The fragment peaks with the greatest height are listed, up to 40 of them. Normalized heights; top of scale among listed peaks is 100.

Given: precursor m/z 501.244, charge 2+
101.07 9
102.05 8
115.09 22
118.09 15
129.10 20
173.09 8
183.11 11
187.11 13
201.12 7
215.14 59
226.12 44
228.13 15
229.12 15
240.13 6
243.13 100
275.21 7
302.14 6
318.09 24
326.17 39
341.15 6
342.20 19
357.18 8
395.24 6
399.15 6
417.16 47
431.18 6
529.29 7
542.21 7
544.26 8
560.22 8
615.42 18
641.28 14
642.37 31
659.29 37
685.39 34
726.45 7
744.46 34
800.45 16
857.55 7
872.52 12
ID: LEVSDDPQV (firm)
Formula: C42H68N10O18 | Monoisotopic mass: 1000.4713 Da | Bond coverage: 5 of 8 | Source protein: V-type proton ATPase subunit H (ATP6V1H, Q9UI12) | Neutral mass: 1000.473 Da | Residues whose order the peaks leave open: L1-E2, S4-D5, P7-Q8
Labelled peaks: 118.09 [y1]; 243.13 [b2]; 342.20 [b3]; 544.26 [b5]; 659.29 [b6]; 228.13 [y2-H2O]; 229.12 [y2-NH3]; 326.17 [y3-NH3]; 641.28 [b6-H2O]; 215.14 [a2]; 302.14 [VSD internal]; 318.09 [SDD internal]; 341.15 [DPQ internal]; 417.16 [VSDD internal]; 431.18 [EVSD internal]; 101.07 [imm. Q]; 102.05 [imm. E]

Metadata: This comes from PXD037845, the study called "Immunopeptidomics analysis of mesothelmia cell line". Species: Homo sapiens. Proteolytic digestion was not part of the sample preparation. Mass spectrometer used: Orbitrap Fusion.